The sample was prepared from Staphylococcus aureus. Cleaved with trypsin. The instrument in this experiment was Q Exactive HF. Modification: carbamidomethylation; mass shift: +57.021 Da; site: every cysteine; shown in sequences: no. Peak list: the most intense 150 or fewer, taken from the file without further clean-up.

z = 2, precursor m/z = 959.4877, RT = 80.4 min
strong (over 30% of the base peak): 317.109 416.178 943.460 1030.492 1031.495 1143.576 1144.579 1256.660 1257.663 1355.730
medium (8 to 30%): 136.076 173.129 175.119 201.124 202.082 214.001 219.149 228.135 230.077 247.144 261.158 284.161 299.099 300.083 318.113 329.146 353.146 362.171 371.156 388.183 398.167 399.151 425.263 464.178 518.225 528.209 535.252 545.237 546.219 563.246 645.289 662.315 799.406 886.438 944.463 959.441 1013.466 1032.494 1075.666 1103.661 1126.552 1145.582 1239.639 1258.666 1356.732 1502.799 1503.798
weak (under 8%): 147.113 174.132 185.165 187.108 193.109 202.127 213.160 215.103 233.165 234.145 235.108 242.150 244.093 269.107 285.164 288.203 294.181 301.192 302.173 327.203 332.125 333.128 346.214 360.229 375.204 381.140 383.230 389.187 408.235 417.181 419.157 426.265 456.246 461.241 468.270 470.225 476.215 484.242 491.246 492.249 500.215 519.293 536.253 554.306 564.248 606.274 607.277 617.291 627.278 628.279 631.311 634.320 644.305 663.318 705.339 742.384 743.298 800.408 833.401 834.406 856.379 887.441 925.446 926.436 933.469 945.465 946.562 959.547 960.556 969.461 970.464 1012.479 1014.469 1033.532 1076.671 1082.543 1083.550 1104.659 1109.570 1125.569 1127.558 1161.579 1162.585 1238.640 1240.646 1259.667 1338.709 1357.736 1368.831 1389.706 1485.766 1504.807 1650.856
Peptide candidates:
1. SNDVFVIISGSGSTEHLR 0.99
PTMs: none
Theoretical neutral mass: 1916.9592 Da
Cleavages seen: 15 of 17
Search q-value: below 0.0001
Measured neutral mass: 1916.961 Da
Labelled peaks: [(175.119, "y1"), (288.203, "y2"), (425.263, "y3"), (554.306, "y4"), (742.384, "y6"), (799.406, "y7"), (886.438, "y8"), (943.460, "y9"), (1030.492, "y10"), (1143.576, "y11"), (1256.660, "y12"), (1355.730, "y13"), (1502.799, "y14"), (202.082, "b2"), (317.109, "b3"), (416.178, "b4"), (563.246, "b5"), (662.315, "b6"), (408.235, "y3-NH3"), (925.446, "y9-H2O"), (926.436, "y9-NH3"), (1012.479, "y10-H2O"), (1013.466, "y10-NH3"), (1125.569, "y11-H2O"), (1126.552, "y11-NH3"), (1238.640, "y12-H2O"), (1239.639, "y12-NH3"), (1338.709, "y13-NH3"), (1485.766, "y14-NH3"), (299.099, "b3-H2O"), (300.083, "b3-NH3"), (398.167, "b4-H2O"), (399.151, "b4-NH3"), (545.237, "b5-H2O"), (546.219, "b5-NH3"), (644.305, "b6-H2O"), (645.289, "b6-NH3"), (388.183, "a4"), (535.252, "a5"), (634.320, "a6"), (173.129, "internal IS-CO"), (185.165, "internal VI-CO"), (187.108, "internal DV-CO"), (201.124, "internal IS"), (213.160, "internal VI"), (215.103, "internal DV"), (219.149, "internal VF-CO"), (230.077, "internal ND"), (247.144, "internal VF"), (329.146, "internal NDV"), (346.214, "internal VFV"), (360.229, "internal FVI"), (362.171, "internal DVF"), (461.241, "internal DVFV"), (476.215, "internal NDVF"), (174.132, "internal IS-CO isotope"), (202.127, "internal IS isotope"), (318.113, "b3 isotope"), (389.187, "a4 isotope"), (417.181, "b4 isotope"), (426.265, "y3 isotope"), (536.253, "a5 isotope"), (564.248, "b5 isotope"), (663.318, "b6 isotope"), (800.408, "y7 isotope"), (887.441, "y8 isotope"), (944.463, "y9 isotope"), (945.465, "y9 2nd isotope"), (1014.469, "y10-NH3 isotope"), (1031.495, "y10 isotope"), (1032.494, "y10 2nd isotope"), (1127.558, "y11-NH3 isotope"), (1144.579, "y11 isotope"), (1145.582, "y11 2nd isotope"), (1240.646, "y12-NH3 isotope"), (1257.663, "y12 isotope"), (1258.666, "y12 2nd isotope"), (1259.667, "y12 3rd isotope"), (1356.732, "y13 isotope"), (1357.736, "y13 2nd isotope"), (1503.798, "y14 isotope"), (1504.807, "y14 2nd isotope")]